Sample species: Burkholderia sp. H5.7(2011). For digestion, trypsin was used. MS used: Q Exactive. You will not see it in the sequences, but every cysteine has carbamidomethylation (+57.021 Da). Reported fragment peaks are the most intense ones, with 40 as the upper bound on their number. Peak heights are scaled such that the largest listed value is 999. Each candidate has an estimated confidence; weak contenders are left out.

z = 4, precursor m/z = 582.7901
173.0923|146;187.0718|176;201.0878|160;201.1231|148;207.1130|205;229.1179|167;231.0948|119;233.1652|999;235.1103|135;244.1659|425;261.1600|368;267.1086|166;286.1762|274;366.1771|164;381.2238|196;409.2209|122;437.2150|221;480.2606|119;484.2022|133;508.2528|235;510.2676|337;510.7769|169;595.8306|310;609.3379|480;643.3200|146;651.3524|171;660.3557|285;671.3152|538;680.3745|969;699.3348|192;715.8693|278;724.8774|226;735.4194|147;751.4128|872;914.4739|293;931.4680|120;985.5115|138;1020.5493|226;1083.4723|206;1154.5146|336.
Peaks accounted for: 173.0923 -> internal EA-CO, 187.0718 -> internal EG, 201.0878 -> internal EA, 201.1231 -> internal VE-CO, 207.1130 -> internal AY-CO, 229.1179 -> internal VE, 233.1652 -> a2, 235.1103 -> internal AY, 244.1659 -> y2, 261.1600 -> b2, 267.1086 -> internal EH, 366.1771 -> internal VEH, 381.2238 -> y3, 437.2150 -> internal AVEH, 484.2022 -> internal PEGEA, 510.2676 -> y4, 609.3379 -> y5, 680.3745 -> y6, 699.3348 -> y13++, 751.4128 -> y7, 914.4739 -> y8, 931.4680 -> b8, 985.5115 -> y9
Suggested sequence: LFTEGFHVPEGEAYAAVEHPK
Posterior probability: 99%
Elemental formula: C108H154N26O32
Mass error: +3.9 ppm
Explained intensity: 65%
Bond coverage: 10 of 20
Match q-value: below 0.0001
Residues whose order the peaks leave open: L1-F2, T3-V8, P9-E12, P20-K21